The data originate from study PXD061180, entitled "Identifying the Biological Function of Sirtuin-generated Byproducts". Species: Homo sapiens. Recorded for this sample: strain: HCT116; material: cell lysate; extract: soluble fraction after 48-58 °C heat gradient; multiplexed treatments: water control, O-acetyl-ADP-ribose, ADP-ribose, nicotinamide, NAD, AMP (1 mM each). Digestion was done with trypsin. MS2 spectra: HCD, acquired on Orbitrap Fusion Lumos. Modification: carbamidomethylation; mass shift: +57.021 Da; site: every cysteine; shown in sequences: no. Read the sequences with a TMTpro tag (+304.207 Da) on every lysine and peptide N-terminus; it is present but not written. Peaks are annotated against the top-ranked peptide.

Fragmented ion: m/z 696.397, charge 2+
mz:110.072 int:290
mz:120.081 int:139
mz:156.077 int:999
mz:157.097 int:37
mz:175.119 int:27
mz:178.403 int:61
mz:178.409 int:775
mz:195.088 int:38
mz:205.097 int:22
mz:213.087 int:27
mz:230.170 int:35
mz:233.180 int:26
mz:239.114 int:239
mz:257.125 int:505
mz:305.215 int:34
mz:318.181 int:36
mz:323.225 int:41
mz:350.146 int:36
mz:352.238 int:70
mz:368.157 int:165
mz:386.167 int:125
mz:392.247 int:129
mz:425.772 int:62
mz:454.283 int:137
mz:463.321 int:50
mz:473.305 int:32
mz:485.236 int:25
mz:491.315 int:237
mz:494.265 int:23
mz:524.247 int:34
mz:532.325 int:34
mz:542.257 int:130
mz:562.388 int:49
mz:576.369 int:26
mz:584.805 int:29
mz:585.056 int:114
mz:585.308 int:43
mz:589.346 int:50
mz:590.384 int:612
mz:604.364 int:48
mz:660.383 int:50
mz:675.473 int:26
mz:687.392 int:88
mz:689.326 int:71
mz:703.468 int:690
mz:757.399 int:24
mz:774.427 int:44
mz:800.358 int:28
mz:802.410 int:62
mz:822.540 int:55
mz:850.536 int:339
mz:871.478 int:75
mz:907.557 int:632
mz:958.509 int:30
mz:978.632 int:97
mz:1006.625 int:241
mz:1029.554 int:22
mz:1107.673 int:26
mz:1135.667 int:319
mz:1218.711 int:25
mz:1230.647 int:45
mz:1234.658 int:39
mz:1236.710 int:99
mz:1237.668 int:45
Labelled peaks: 110.07 Imm-H, 120.08 Imm-F, 156.08 y1, 157.10 internal GV, 205.10 internal FG, 239.11 y2-H2O, 257.13 y2, 305.22 whole tag, 318.18 internal LFG, 368.16 y3-H2O, 386.17 y3, 392.25 b1, 463.32 a2, 473.31 b2-H2O, 485.24 y4, 491.32 b2, 524.25 y5-H2O, 542.26 y5, 562.39 a3, 590.38 b3, 675.47 a4, 687.39 prec-H2O^2+, 689.33 y6, 703.47 b4, 802.41 y7, 822.54 a5, 850.54 b5, 907.56 b6, 978.63 a7, 1006.63 b7, 1107.67 a8, 1135.67 b8, 1218.71 b9-H2O, 1236.71 b9
ID: SVVLFGVETH
Confidence: 0.99
Mods: only the fixed ones; Elemental formula: C58[13C]7H103N13[15N]2O18; Precursor neutral mass: 1390.779 Da; Specificity: one end was not made by the enzyme; Residues the ladder does not order: none